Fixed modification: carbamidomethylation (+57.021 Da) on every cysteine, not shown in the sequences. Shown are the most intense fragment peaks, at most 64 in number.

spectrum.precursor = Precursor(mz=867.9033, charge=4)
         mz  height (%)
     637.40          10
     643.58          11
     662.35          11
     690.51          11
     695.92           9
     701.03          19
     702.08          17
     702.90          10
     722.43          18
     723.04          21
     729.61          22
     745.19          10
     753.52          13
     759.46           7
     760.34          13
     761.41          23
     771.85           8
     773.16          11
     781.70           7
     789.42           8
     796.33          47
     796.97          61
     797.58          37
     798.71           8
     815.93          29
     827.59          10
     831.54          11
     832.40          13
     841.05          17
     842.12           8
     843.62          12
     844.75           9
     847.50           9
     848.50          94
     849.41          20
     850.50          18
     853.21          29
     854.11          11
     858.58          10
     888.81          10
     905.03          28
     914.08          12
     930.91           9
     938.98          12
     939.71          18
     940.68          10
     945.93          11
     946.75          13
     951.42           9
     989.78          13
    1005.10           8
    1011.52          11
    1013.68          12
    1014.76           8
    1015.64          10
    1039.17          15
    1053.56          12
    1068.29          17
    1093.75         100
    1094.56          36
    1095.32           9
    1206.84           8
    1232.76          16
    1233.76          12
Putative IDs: {"AKINGPDM[Oxidation]SQFEDEDANFSAPVEHSVPAPQPK": "90%"}
Modifications: oxidation on M8; Chemical formula: C150H226N40O53S; Calculated monoisotopic mass: 3467.5940 Da; Mass error: -2.8 ppm; Explained intensity: 12%; Backbone bonds with an ion: 6 of 31; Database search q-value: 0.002; From protein: Uncharacterized protein (CHLRE_06g308850v5, A0A2K3DRI2); Species: Chlamydomonas reinhardtii; Observed mass: 3467.584 Da
Fragment matches: y6 = 637.40; y15^2 = 796.33; y16^2 +N = 853.21; y18^2 +DA = 945.93; y20^2 +DE = 1068.29; b18^2 = 1013.68; b15^2 or y23^3 = 847.50

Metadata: Sample: Chlamydomonas reinhardtii. Protease used: trypsin. Low-resolution MS/MS; allow 0.5 m/z on fragment masses.